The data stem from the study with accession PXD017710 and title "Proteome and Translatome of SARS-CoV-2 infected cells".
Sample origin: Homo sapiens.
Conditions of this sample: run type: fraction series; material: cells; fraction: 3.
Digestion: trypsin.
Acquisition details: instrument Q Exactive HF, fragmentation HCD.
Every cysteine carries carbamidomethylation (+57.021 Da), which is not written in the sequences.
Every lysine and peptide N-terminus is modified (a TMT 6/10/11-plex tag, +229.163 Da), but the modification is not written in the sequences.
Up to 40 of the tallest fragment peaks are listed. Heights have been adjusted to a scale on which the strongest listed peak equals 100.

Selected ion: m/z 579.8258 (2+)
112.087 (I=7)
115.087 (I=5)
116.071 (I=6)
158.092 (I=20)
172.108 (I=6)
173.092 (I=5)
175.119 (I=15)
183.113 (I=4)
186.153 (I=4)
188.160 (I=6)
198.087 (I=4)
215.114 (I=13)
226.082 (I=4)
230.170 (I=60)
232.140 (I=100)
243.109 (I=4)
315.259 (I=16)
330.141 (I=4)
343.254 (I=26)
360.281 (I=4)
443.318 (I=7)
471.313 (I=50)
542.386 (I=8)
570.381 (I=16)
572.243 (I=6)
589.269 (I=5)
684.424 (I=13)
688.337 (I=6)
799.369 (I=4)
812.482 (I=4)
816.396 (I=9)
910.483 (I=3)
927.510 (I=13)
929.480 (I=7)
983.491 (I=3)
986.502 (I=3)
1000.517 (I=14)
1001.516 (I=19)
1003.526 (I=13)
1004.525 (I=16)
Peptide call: LQVNQDGR (very high)
Mods: only the fixed ones; Chemical formula: C45[13C]4H84N15[15N]O16; Error: +1.3 ppm; Bonds covered: 7 of 7; Species: Homo sapiens; Observed mass: 1157.637 Da; Order not fixed by the main ion series: none
Fragment ions:
112.087 (I=7) "imm(R-NH3)"
115.087 (I=5) "?"
116.071 (I=6) "?"
158.092 (I=20) "y1-NH3"
172.108 (I=6) "?"
173.092 (I=5) "?"
175.119 (I=15) "y1"
183.113 (I=4) "?"
186.153 (I=4) "?"
188.160 (I=6) "?"
198.087 (I=4) "?"
215.114 (I=13) "y2-NH3"
226.082 (I=4) "?"
230.170 (I=60) "cleaved tag"
232.140 (I=100) "y2"
243.109 (I=4) "int(NQ)"
315.259 (I=16) "a1"
330.141 (I=4) "y3-NH3"
343.254 (I=26) "b1"
360.281 (I=4) "?"
443.318 (I=7) "a2"
471.313 (I=50) "b2"
542.386 (I=8) "a3"
570.381 (I=16) "b3"
572.243 (I=6) "y5-NH3"
589.269 (I=5) "y5"
684.424 (I=13) "b4"
688.337 (I=6) "y6"
799.369 (I=4) "y7-NH3"
812.482 (I=4) "b5"
816.396 (I=9) "y7"
910.483 (I=3) "b6-NH3"
927.510 (I=13) "b6"
929.480 (I=7) "?"
983.491 (I=3) "?"
986.502 (I=3) "?"
1000.517 (I=14) "?"
1001.516 (I=19) "?"
1003.526 (I=13) "?"
1004.525 (I=16) "?"